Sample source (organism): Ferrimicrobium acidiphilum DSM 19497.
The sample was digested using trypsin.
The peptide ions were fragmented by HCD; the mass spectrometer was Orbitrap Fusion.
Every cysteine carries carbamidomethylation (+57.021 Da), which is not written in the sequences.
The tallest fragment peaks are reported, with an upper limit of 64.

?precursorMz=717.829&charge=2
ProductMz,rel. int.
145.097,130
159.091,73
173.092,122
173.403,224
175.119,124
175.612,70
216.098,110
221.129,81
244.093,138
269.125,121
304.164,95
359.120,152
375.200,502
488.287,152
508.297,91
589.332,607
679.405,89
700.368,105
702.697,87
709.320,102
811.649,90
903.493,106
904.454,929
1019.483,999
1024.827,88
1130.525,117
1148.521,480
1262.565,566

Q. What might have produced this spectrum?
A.
- ATNEDWETIAER	near certain

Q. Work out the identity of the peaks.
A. 145.097 = a2 | 159.091 = imm W | 173.092 = b2 | 175.119 = y1 | 216.098 = TN internal | 244.093 = NE internal | 269.125 = b3-18 | 304.164 = y2 | 359.120 = NED internal | 375.200 = y3 | 488.287 = y4 | 589.332 = y5 | 700.368 = y6-18 | 709.320 = precursor-17^2 | 904.454 = y7 | 1019.483 = y8 | 1148.521 = y9 | 1262.565 = y10

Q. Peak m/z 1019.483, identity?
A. The signal at m/z 1019.483 is annotated y8: the last 8 residues (DWETIAER), charge 1+.

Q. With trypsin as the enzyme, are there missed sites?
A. Missed cleavages: none.

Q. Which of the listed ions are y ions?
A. y1, y2, y3, y4, y5, y7, y8, y9 and y10.

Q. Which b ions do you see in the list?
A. b2.